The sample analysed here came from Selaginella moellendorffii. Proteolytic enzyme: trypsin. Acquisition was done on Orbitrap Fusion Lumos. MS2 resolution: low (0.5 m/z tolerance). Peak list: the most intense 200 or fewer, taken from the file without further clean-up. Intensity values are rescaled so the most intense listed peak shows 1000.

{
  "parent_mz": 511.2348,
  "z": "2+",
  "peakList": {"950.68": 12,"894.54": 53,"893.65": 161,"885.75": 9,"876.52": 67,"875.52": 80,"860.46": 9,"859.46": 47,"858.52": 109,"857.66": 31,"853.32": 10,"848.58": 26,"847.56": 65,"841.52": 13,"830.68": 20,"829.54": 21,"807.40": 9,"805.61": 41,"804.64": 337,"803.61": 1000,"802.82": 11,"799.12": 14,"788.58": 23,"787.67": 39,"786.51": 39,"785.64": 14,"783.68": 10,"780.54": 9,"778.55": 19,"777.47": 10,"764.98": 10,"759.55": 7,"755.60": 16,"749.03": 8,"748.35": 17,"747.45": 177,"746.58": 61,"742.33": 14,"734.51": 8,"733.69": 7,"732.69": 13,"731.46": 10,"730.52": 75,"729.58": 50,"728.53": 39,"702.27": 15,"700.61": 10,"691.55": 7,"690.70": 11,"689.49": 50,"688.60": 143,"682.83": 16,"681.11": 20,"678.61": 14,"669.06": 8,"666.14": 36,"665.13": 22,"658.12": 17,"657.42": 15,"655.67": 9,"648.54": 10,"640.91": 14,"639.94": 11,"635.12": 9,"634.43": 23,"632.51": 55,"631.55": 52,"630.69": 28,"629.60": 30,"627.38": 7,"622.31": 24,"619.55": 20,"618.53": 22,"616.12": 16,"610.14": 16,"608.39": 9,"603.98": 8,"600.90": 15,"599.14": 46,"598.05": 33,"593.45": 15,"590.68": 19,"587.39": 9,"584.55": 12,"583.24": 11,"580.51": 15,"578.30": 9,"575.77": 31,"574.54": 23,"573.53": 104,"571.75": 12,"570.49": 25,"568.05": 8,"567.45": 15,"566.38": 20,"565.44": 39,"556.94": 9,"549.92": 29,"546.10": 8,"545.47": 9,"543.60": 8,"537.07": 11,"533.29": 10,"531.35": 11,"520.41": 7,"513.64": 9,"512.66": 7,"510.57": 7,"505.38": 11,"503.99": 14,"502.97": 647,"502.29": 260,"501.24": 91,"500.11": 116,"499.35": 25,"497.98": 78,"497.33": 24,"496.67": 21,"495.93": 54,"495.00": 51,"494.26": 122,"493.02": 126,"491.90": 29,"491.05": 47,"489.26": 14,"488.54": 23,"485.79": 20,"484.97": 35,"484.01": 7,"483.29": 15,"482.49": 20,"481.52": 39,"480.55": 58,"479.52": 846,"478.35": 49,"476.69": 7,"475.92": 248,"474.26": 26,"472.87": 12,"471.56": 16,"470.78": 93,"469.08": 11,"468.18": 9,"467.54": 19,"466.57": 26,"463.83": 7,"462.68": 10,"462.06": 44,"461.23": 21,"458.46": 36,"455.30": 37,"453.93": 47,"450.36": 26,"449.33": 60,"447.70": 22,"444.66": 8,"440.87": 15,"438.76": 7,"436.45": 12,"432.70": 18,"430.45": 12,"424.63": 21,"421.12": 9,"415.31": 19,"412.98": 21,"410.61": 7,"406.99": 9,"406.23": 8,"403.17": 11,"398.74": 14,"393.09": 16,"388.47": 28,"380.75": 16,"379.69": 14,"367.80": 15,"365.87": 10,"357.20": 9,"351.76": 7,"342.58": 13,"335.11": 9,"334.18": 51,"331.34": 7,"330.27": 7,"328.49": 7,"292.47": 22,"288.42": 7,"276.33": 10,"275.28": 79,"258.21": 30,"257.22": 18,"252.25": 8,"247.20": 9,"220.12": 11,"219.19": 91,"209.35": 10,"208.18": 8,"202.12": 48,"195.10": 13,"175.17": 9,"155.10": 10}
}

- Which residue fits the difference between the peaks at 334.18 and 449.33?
  Between the peaks lies a gap of 115.15, matching aspartate (D), for which the residue mass is 115.03.

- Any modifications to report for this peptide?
  Yes, specifically oxidation on M2.

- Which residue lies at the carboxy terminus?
  K, that is, lysine.

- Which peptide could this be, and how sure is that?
  AM[Oxidation]DDANLQK
How sure: 0.99

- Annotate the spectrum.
  803.61 y7
804.64 y7 iso1
475.92 y8 2+
747.45 b7
688.60 y6
858.52 b8-NH3
573.53 y5
219.19 b2
875.52 b8
275.28 y2
730.52 b7-NH3
449.33 b4
334.18 b3
689.49 y6 iso1
859.46 b8-NH3 iso1
786.51 y7-NH3
388.47 y3
574.54 y5 iso1
634.43 b6
748.35 b7 iso1
731.46 b7-NH3 iso1

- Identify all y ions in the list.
  y2, y3, y5, y6, y7 and y8.

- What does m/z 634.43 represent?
  Peak m/z 634.43 -> b6: the first 6 residues (AMDDAN), charge 1+.

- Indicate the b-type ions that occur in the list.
  b2, b3, b4, b6, b7 and b8.

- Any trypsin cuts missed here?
  None were missed.